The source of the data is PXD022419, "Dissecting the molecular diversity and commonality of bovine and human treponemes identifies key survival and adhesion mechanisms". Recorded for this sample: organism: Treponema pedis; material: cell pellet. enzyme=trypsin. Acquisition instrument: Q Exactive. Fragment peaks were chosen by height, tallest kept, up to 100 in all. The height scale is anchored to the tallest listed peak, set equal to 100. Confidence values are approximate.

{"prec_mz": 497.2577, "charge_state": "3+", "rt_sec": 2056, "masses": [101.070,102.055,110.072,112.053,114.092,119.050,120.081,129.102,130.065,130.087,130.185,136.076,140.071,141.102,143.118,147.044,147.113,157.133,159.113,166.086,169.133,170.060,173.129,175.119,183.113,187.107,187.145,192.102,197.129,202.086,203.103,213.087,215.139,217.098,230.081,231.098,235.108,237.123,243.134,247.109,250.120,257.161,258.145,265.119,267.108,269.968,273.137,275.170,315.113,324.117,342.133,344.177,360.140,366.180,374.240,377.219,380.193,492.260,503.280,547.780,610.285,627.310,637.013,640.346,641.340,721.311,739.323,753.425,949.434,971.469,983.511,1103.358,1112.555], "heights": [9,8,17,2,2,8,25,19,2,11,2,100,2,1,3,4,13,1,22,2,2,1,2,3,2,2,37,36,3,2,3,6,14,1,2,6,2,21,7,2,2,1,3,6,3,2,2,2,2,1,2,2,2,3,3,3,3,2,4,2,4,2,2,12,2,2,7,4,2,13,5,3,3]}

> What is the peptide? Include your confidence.
YTIETEIHEVQK
How sure: 99%
Not ruled out: none

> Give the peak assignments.
101.070 -> Imm-Q | 102.055 -> Imm-E | 110.072 -> Imm-H | 129.102 -> y1-H2O+ | 130.087 -> y1-NH3+ | 136.076 -> Imm-Y | 147.113 -> y1+ | 187.145 -> internal TI-CO | 197.129 -> internal TI-H2O | 203.103 -> internal ET-CO | 213.087 -> internal ET-H2O | 215.139 -> internal TI | 231.098 -> internal ET | 237.123 -> a2+ | 243.134 -> internal IE | 247.109 -> b2-H2O+ | 257.161 -> y2-H2O+ | 258.145 -> y2-NH3+ | 265.119 -> b2+ | 267.108 -> internal HE | 275.170 -> y2+ | 360.140 -> internal ETE | 366.180 -> internal HEV | 374.240 -> y3+ | 377.219 -> y6++ | 380.193 -> internal EIH | 492.260 -> y8++ | 503.280 -> y4+ | 547.780 -> y9-H2O++ | 640.346 -> y5+ | 753.425 -> y6+ | 983.511 -> y8+ | 1112.555 -> y9+

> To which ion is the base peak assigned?
Identity of m/z 136.076: Imm-Y - the immonium ion of tyrosine.

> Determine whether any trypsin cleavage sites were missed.
Missed sites: 0.

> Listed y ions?
y1, y2, y3, y4, y5, y6, y8 and y9.